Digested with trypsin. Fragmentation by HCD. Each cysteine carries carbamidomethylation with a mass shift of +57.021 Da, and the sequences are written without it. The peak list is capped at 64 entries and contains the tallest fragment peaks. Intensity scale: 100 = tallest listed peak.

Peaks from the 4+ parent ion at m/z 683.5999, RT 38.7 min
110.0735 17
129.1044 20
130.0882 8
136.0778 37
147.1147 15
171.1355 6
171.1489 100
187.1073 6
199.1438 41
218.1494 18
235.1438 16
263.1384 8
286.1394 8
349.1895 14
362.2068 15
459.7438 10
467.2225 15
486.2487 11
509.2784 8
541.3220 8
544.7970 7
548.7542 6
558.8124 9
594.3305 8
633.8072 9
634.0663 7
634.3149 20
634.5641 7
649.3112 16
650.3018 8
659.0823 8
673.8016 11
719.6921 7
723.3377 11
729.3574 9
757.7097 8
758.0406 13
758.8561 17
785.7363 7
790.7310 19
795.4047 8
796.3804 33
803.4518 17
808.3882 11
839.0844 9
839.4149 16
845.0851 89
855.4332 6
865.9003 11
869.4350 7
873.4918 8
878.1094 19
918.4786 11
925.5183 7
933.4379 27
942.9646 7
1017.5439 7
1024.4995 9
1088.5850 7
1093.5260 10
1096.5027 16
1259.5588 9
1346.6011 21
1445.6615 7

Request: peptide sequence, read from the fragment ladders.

Converting the precursor at m/z 683.5999 (4+) to neutral mass gives 2730.370 Da.

y ladder (C-terminus first), start = water + proton (19.018):
y1 147.1147: +128.0969 = K
y2 218.1494: +71.0347 = A
y3 349.1895: +131.0401 = M
y4 486.2487: +137.0592 = H
y5 649.3112: +163.0625 = Y
y6 796.3804: +147.0692 = F
y7 933.4379: +137.0575 = H
y8 1096.5027: +163.0648 = Y
y9 1259.5588: +163.0561 = Y
y10 1346.6011: +87.0423 = S
y11 1445.6615: +99.0604 = V
From the final y ion to the whole peptide (MH+): 1285.72 = a stretch of undetermined residues

From the N-terminus, the b series, with one proton (1.007) as its origin:
b2 199.1438: +198.1365 = perhaps V + V
b3 362.2068: +163.0630 = Y
b? 873.4918: +511.2850 = a stretch of undetermined residues

Between the cleavages of b 873.4918 and y 1445.6615, by the precursor mass: 413.23 = a stretch of undetermined residues

The steps fix <gap 198.1365>Y<gap 511.2850><gap 413.23>VSYYHFYHMAK, where a mass stands for residues that they leave open.

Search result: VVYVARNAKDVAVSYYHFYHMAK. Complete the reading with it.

Gap 198.1365 -> VV (198.137)
Gap 511.2850 -> VARNA (511.287)
Gap 413.23 -> KDVA (413.227)
Peptide mass: 2730.374 Da (calculated).

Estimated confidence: 99%
Annotated peaks: 110.0735 (imm. H), 130.0882 (y1-NH3), 136.0778 (imm. Y), 147.1147 (y1), 171.1489 (a2), 187.1073 (int VS), 199.1438 (b2), 218.1494 (y2), 235.1438 (int VY-CO), 263.1384 (int VY), 286.1394 (int DVA), 349.1895 (y3), 362.2068 (b3), 467.2225 (y7 2+), 486.2487 (y4), 548.7542 (y8 2+), 558.8124 (b10 2+), 634.0663 (y21 4+), 634.3149 (y21 4+ iso1), 634.5641 (y21 4+ iso2), 649.3112 (y5), 673.8016 (y10 2+), 723.3377 (y11 2+), 757.7097 (y19 3+), 758.0406 (y19 3+ iso1), 758.8561 (y12 2+), 790.7310 (y20 3+), 796.3804 (y6), 808.3882 (y13 2+), 845.0851 (y21 3+), 865.9003 (y14 2+), 873.4918 (b8), 878.1094 (y22 3+), 933.4379 (y7), 1096.5027 (y8), 1259.5588 (y9), 1346.6011 (y10), 1445.6615 (y11)